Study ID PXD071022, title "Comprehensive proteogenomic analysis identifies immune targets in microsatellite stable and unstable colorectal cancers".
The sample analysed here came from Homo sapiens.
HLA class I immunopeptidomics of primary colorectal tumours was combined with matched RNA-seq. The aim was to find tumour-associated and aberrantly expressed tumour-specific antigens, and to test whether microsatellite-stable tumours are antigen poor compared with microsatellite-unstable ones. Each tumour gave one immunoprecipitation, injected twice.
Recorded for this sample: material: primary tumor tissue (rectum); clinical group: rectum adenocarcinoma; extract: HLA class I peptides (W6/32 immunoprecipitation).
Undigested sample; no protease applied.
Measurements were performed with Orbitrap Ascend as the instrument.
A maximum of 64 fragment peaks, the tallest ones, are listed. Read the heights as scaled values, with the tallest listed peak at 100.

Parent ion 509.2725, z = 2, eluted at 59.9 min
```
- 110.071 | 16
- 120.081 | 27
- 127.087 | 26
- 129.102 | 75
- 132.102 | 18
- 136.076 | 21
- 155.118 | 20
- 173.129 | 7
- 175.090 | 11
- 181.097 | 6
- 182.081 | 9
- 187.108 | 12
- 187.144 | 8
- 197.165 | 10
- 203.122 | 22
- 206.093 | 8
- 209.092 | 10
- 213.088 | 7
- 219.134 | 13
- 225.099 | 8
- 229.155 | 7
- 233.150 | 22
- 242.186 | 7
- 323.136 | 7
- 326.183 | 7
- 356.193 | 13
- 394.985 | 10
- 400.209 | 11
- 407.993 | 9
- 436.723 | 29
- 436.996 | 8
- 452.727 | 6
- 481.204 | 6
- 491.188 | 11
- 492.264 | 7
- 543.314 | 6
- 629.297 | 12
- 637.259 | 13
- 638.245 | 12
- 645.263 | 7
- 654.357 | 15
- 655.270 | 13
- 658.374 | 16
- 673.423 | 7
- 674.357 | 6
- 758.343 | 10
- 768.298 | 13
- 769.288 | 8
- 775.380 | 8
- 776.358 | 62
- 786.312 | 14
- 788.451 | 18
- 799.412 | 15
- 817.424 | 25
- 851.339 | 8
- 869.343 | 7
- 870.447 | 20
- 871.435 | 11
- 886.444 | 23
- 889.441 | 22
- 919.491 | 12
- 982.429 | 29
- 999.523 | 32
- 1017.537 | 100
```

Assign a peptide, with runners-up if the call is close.
- KLFDASHSL (near certain)

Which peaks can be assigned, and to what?
1017.537 prec
776.358 y7
120.081 immonium F
886.444 b8
889.441 y8
132.102 y1
110.071 immonium H
799.412 b7
219.134 y2
356.193 y3
400.209 b7²⁺
871.435 y8-H2O
758.343 y7-H2O
242.186 b2
Probable co-eluting peptide: VMDSKIVQV [z=2] - y6 673.423, b6 674.357, y7 788.451, y8 919.491